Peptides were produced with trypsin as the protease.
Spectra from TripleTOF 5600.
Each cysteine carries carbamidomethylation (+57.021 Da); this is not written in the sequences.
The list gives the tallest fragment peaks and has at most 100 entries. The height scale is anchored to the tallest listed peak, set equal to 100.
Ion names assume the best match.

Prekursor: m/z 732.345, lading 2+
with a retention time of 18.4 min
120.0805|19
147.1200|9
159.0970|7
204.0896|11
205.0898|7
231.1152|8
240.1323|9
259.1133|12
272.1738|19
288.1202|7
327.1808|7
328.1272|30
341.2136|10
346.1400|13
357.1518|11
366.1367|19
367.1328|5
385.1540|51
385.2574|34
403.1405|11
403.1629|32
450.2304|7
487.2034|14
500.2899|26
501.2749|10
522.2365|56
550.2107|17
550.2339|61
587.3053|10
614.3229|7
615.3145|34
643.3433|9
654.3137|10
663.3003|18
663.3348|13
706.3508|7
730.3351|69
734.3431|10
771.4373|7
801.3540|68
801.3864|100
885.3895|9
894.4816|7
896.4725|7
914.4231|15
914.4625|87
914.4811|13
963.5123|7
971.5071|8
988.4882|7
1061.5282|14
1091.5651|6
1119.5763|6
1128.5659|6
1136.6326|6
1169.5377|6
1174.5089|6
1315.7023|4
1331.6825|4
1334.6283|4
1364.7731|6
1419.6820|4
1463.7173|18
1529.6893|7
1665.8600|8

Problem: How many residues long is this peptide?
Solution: Number of residues: 13.

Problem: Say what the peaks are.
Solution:
y2	272.1738
y3	385.2574
y4	500.2899
y5	615.3145
y6	730.3351
y7	801.3864
y8	914.4625
y9	1061.5282
b3	346.1400
b4	403.1629
b5	550.2339
b7	734.3431
y12-H2O	1334.6283
b3-H2O	328.1272
b4-H2O	385.1540
b11-H2O	1174.5089
a2	231.1152
a5	522.2365
imm. F	120.0805

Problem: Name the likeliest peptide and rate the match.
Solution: (pyro)-QFSGFIADDDLPR, 99%

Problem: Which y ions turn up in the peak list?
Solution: y2, y3, y4, y5, y6, y7, y8 and y9.

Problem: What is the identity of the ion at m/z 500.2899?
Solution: Ion: y4. m/z: 500.2899. Corresponds to the last 4 residues (DLPR), charge 1+.